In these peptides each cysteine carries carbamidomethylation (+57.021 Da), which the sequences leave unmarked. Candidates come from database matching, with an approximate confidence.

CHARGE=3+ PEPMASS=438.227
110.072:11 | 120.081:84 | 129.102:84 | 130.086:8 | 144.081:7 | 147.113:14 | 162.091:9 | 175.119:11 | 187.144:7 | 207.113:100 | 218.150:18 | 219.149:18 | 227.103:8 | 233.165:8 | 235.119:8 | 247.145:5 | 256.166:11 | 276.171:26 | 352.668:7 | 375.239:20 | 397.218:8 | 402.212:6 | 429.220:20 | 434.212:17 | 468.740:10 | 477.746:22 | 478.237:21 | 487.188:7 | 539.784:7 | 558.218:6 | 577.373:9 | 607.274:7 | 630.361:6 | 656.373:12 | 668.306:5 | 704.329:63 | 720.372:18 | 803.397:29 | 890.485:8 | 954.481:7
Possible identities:
  SFFKVPEMEAK, probability 99%
Formula: C61H93N13O17S
From protein: Testis-expressed protein 2 (TEX2, Q8IWB9)
Protein positions: 276-286
Organism: Homo sapiens
Observed mass: 1311.659 Da
Assigned peaks:
  120.081 immonium F
  129.102 y(1)-H2O
  130.086 y(1)-NH3
  147.113 y(1)
  207.113 a(2)
  218.150 y(2)
  227.103 int(PE)
  276.171 int(FK)
  352.668 y(6)^2+
  375.239 int(FKV)
  478.237 y(4)
  487.188 int(PEME)
  539.784 y(9)^2+
  607.274 y(5)
  704.329 y(6)
  803.397 y(7)

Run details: The specimen is from Homo sapiens. Sample details: strain: HCC1937; material: cells; extract: HLA class I bound peptides (immunoprecipitation); method: Q Exactive. Fragmentation method: HCD.